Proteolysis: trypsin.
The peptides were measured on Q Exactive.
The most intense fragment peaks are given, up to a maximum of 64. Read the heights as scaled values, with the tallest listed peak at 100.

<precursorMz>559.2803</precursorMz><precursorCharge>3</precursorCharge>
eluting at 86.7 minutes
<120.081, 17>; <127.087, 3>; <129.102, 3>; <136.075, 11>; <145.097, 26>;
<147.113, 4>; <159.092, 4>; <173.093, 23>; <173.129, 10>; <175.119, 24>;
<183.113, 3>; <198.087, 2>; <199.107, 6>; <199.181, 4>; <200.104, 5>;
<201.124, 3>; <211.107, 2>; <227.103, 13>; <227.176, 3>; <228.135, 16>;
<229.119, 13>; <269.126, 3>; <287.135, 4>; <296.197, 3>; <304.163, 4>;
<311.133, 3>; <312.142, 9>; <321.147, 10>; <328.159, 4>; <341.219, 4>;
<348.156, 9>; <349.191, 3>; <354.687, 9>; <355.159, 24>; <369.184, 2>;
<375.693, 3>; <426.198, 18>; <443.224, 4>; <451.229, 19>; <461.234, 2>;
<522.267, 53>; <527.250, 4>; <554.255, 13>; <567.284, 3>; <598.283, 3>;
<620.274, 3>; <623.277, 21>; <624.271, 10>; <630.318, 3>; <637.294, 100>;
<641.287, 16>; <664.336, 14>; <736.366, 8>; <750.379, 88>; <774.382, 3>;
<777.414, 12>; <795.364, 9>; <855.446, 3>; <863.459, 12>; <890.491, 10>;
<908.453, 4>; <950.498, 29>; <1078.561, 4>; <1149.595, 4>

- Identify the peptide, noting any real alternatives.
    ATPEQAQSIIDAFER	99%

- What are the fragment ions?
  175.119 [y1], 304.163 [y2], 451.229 [y3], 522.267 [y4], 637.294 [y5], 750.379 [y6], 375.693 [y6^2+], 863.459 [y7], 950.498 [y8], 1078.561 [y9], 1149.595 [y10], 173.093 [b2], 527.250 [b5], 598.283 [b6], 287.135 [y2-17], 620.274 [y5-17], 630.318 [y11-18^2+], 795.364 [b8-18], 908.453 [b9-18], 145.097 [a2], 173.129 [int(SI-28)], 183.113 [int(SI-18)], 199.107 [int(TP)], 199.181 [int(II-28)], 200.104 [int(QA)], 201.124 [int(SI)], 227.103 [int(PE)], 227.176 [int(II)], 229.119 [int(ID)], 328.159 [int(QAQ)], 348.156 [int(AFE)], 355.159 [int(PEQ)], 426.198 [int(PEQA)], 554.255 [int(PEQAQ)], 641.287 [int(PEQAQS)], 120.081 [F immonium]

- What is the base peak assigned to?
  Peak at m/z 637.294, assigned y5: the last 5 residues (DAFER), charge 1+.

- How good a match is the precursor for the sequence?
  That is an error of -1.3 ppm, since the calculated m/z is 559.2810.

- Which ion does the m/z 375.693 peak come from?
  At m/z 375.693 the ion is y6^2+, which denotes the last 6 residues (IDAFER), charge 2+.